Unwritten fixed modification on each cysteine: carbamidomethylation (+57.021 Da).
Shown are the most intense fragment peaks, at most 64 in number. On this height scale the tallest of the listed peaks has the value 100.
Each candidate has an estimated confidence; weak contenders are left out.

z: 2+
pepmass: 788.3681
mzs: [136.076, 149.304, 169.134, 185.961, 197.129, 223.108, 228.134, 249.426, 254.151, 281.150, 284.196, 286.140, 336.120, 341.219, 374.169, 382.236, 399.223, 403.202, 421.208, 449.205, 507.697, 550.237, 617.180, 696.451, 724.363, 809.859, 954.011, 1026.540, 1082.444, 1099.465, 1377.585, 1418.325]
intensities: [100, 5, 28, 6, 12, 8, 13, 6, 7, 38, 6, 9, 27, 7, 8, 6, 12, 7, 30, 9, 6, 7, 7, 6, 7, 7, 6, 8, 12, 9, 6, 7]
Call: INLDDNDNQGPVYV - 0.90
Calculated monoisotopic mass: 1574.7213 Da | Precursor error: +0.2 ppm | Matched intensity: 53% | Bonds covered: 4 of 13 | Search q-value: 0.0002 | Residues whose order the peaks leave open: I1-N2, D4-G10, P11-V12, Y13-V14
Matched peaks: 281.15 [y2] | 228.13 [b2] | 341.22 [b3] | 1099.47 [b10] | 1082.44 [b10-NH3] | 169.13 [int PV-CO] | 197.13 [int PV] | 254.15 [int GPV] | 136.08 [imm. Y]

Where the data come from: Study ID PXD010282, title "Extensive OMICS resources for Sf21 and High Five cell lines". Species listed for the study: Spodoptera frugiperda and Trichoplusia ni. Recorded for this sample: strain: High Five; material: cells; extract: tryptic peptides, high pH reversed-phase prefractionated; method: MaxQuant Andromeda peak list, HCD FTMS. Proteolysis: trypsin. Note that fragments of known charge are reported as if singly charged.